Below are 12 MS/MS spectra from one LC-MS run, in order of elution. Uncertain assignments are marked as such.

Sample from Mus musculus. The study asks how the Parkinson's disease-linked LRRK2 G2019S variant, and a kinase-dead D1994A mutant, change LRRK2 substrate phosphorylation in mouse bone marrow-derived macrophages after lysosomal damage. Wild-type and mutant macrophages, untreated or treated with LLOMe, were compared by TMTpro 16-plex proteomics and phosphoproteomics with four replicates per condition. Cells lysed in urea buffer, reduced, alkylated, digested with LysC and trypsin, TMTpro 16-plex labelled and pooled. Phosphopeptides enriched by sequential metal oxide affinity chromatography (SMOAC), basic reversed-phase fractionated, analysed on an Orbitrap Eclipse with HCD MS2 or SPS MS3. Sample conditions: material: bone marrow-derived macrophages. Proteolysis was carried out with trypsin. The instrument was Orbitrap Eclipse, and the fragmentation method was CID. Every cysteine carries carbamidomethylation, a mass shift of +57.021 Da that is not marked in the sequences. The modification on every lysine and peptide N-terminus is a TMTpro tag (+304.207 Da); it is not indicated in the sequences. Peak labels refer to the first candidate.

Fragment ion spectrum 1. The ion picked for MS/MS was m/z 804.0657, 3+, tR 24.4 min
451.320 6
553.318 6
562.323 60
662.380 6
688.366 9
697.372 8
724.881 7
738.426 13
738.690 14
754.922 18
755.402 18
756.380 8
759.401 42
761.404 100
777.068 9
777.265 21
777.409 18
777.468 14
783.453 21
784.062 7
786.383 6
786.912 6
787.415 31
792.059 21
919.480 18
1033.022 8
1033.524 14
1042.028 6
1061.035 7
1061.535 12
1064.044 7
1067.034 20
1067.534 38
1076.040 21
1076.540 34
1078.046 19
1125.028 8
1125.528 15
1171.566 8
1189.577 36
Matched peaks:
  451.320 y1
  783.453 y5
  562.323 y8^2+
  662.380 b4
  919.480 b6
  1033.524 b7
  553.318 y8-H2O^2+
  697.372 y11-H3PO4^2+
  1189.577 b9-H3PO4
Best hit: SAAQQENSS[Phospho]PSRGSSTK
Certainty: 70%
Could also be: SAAQQENS[Phospho]SPSRGSSTK (15%)
These differ only in where the modification sits.
Observed mass: 2409.175 Da

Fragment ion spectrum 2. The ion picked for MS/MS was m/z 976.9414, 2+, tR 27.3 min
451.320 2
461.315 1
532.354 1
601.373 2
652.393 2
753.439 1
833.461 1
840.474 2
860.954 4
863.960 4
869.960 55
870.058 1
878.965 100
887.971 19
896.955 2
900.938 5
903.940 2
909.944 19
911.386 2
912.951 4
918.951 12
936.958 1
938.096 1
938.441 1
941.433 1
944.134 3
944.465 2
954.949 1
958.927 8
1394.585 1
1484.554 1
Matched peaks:
  451.320 y1
  652.393 y4
  753.439 y5
  840.474 y6
  461.315 b1
  532.354 b2
  1394.585 y11-H3PO4
  601.373 b3-H3PO4
  1484.554 b11-H2O
Best hit: RAS[Phospho]CSS[Phospho]STGGSK
Certainty: 35%
Could also be: RAS[Phospho]CS[Phospho]SSTGGSK (35%); RASCS[Phospho]S[Phospho]STGGSK (15%)
These differ only in where the modification sits.
Observed mass: 1951.868 Da

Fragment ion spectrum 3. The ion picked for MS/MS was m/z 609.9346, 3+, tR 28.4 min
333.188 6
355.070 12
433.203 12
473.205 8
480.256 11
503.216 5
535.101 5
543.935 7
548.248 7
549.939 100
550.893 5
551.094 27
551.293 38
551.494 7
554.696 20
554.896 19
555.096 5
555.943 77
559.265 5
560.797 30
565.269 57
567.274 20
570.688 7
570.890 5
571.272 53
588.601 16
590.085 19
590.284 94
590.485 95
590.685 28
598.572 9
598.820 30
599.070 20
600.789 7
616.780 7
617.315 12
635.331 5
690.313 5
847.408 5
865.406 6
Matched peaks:
  333.188 y3
  480.256 y4
  617.315 y5
  433.203 y7^2+
  548.248 y9^2+
  635.331 b4-H3PO4
  588.601 precursor-CH4SO^3+
Best hit: SS[Phospho]SSTETM[Oxidation]HFASR
Certainty: 35%
Could also be: S[Phospho]SSSTETM[Oxidation]HFASR (20%); SSS[Phospho]STETM[Oxidation]HFASR (20%); SSSS[Phospho]TETM[Oxidation]HFASR (15%)
These differ only in where the modification sits.
Observed mass: 1826.782 Da

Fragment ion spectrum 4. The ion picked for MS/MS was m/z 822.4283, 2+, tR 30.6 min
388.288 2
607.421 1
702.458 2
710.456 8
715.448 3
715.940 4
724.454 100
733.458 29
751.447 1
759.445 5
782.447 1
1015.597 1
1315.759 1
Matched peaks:
  607.421 y2
Best hit: S[Phospho]RS[Phospho]LERK
Certainty: 60%
Observed mass: 1642.842 Da

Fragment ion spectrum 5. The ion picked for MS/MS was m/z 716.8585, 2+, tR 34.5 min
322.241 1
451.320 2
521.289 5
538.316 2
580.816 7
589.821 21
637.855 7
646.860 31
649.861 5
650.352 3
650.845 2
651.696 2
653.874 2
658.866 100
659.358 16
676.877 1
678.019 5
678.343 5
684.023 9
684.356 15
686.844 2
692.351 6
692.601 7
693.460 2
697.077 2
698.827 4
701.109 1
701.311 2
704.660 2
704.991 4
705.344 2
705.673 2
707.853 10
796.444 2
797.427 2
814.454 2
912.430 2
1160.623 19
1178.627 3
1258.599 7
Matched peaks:
  912.430 y7
  521.289 b2
  1258.599 b8
  814.454 y7-H3PO4
  1160.623 b8-H3PO4
  580.816 b8-H3PO4^2+
  707.853 precursor-H2O^2+
Best hit: SESLRVS[Phospho]DR
Certainty: 60%
Could also be: SES[Phospho]LRVSDR (30%)
These differ only in where the modification sits.
Observed mass: 1431.702 Da

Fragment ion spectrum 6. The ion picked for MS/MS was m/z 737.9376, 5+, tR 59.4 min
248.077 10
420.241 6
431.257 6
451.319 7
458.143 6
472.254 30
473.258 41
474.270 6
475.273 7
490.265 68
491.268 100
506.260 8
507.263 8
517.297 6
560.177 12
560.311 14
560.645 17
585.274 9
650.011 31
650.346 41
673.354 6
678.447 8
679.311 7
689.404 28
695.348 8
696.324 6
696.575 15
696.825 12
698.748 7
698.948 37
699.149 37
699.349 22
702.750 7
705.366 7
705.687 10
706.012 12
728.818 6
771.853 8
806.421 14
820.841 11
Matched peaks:
  451.319 y1
  678.447 y3
  517.297 y10^3+
  560.311 y11^3+
  650.011 y14^3+
  420.241 b1
  806.421 b5
  728.818 b10^2+
  820.841 b12-H3PO4^2+
  560.645 y11^3+ isotope
  650.346 y14^3+ isotope
Best hit: DVGTEPRS[Phospho]DDDS[Phospho]PGDESYPRRPDNLK
Certainty: 65%
Could also be: DVGTEPRS[Phospho]DDDSPGDES[Phospho]YPRRPDNLK (10%)
These differ only in where the modification sits.
Observed mass: 3684.652 Da

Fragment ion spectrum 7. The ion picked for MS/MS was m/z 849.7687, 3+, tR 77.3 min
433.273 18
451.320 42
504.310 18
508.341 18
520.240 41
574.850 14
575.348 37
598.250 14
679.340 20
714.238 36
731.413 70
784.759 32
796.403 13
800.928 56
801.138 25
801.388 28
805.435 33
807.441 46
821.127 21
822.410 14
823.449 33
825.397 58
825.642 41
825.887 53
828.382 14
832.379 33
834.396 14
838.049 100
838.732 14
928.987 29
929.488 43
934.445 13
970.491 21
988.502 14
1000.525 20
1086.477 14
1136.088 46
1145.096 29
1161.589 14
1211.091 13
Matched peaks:
  451.320 y1
  508.341 y2
  574.850 y7^2+
  731.413 y10^2+
  433.273 b1
  504.310 b2
  575.348 b3
  1086.477 b7
  988.502 b7-H3PO4
Best hit: QAAS[Phospho]SQEPSELEELRGK
Certainty: 50%
Could also be: QAASS[Phospho]QEPSELEELRGK (35%)
These differ only in where the modification sits.
Observed mass: 2546.284 Da

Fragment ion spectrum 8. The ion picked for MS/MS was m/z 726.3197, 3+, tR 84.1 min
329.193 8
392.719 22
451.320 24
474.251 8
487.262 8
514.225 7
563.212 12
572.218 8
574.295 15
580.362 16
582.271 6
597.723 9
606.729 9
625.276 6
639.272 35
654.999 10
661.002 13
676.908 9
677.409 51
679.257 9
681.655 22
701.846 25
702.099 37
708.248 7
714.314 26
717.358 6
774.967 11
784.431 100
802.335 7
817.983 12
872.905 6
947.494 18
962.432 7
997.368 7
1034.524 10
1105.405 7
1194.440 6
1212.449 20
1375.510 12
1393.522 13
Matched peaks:
  329.193 y3
  487.262 y5
  574.295 y6
  784.431 y8
  392.719 y8^2+
  947.494 y9
  474.251 y9^2+
  1034.524 y10
  1393.522 b10
  717.358 y15-H3PO4^2+
  1212.449 b9-H2O
  1375.510 b10-H2O
Best hit: S[Phospho]SSVGS[Phospho]SSSYPISSAGPR
Certainty: 15%
Could also be: SSS[Phospho]VGS[Phospho]SSSYPISSAGPR (10%); SS[Phospho]SVGS[Phospho]SSSYPISSAGPR (10%); S[Phospho]SSVGSS[Phospho]SSYPISSAGPR (10%)
These differ only in where the modification sits.
Observed mass: 2175.937 Da

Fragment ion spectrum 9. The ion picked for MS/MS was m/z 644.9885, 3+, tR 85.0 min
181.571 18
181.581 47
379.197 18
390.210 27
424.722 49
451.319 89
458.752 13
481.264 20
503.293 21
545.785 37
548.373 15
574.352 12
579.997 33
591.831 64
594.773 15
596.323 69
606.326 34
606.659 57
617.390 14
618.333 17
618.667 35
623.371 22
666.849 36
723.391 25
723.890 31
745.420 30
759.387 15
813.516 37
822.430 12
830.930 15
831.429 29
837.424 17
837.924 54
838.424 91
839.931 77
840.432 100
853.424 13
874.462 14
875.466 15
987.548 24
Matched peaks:
  390.210 y3
  503.293 y4
  745.420 y6
  874.462 y7
  987.548 y8
  594.773 b7^2+
  424.722 b5-H3PO4^2+
  481.264 b6-H3PO4^2+
  545.785 b7-H3PO4^2+
  666.849 b9-H3PO4^2+
  723.391 b10-H3PO4^2+
  830.930 b12-H3PO4^2+
  723.890 b10-H3PO4^2+ isotope
  831.429 b12-H3PO4^2+ isotope
  875.466 y7 isotope
Best hit: SRCAS[Phospho]LEEILSQR
Certainty: 85%
Could also be: S[Phospho]RCASLEEILSQR (10%)
These differ only in where the modification sits.
PTMs: phosphorylation on S5 | Bonds covered: 5 of 12 | Observed mass: 1931.944 Da

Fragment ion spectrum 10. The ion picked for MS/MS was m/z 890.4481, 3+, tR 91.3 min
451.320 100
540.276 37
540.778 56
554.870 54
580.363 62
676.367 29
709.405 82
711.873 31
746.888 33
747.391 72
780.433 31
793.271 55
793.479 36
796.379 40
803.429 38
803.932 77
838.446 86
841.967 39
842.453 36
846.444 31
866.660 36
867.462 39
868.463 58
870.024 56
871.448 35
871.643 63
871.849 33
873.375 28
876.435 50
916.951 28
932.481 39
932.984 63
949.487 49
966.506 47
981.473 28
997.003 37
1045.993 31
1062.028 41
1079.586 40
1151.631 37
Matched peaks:
  451.320 y1
  580.363 y2
  709.405 y3
  838.446 y4
  966.506 y5
  1079.586 y6
  949.487 y5-NH3
  780.433 b4-H2O
  867.462 b5-H3PO4
  540.276 b7-H3PO4^2+
  746.888 b11-H3PO4^2+
  803.429 b12-H3PO4^2+
Best hit: RSYSS[Phospho]PDITQALQEEEK
Certainty: 75%
Could also be: RSYS[Phospho]SPDITQALQEEEK (15%); RS[Phospho]YSSPDITQALQEEEK (10%)
These differ only in where the modification sits.
Observed mass: 2668.322 Da

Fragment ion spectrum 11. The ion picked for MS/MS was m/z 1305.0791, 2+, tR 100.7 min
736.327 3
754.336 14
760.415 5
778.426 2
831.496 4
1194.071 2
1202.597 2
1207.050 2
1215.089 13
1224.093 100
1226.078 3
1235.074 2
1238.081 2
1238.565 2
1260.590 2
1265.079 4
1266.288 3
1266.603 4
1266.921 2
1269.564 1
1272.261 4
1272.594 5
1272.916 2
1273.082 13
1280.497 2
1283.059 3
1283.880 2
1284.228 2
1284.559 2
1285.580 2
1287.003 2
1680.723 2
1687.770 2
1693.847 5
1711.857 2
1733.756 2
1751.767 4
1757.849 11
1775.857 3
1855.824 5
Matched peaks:
  754.336 y6
  1751.767 y14
  1855.824 b13
  736.327 y6-H2O
  1687.770 y14-CH4SO
  1733.756 y14-H2O
  760.415 b5-H3PO4
  1757.849 b13-H3PO4
  1273.082 precursor-CH4SO^2+
Best hit: AISS[Phospho]DM[Oxidation]FFGREVDSEYEAR
Certainty: 30%
Could also be: AIS[Phospho]SDM[Oxidation]FFGREVDSEYEAR (25%)
These differ only in where the modification sits.
Observed mass: 2608.144 Da

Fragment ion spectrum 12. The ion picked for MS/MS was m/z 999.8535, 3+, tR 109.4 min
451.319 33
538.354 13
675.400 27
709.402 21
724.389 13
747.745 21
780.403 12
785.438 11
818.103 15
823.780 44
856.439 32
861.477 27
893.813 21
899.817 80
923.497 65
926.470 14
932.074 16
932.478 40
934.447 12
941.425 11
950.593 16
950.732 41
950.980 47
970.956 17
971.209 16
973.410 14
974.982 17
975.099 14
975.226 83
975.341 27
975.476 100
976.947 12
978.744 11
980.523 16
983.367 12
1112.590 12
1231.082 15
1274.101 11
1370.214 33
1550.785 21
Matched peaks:
  1550.785 y11
  724.389 b7^2+
  1112.590 b11^2+
  675.400 b7-H3PO4^2+
Best hit: VET[Phospho]VKSDNKDDDIDIDAI
Certainty: 30%
Could also be: VETVKS[Phospho]DNKDDDIDIDAI (30%)
These differ only in where the modification sits.
Observed mass: 2996.539 Da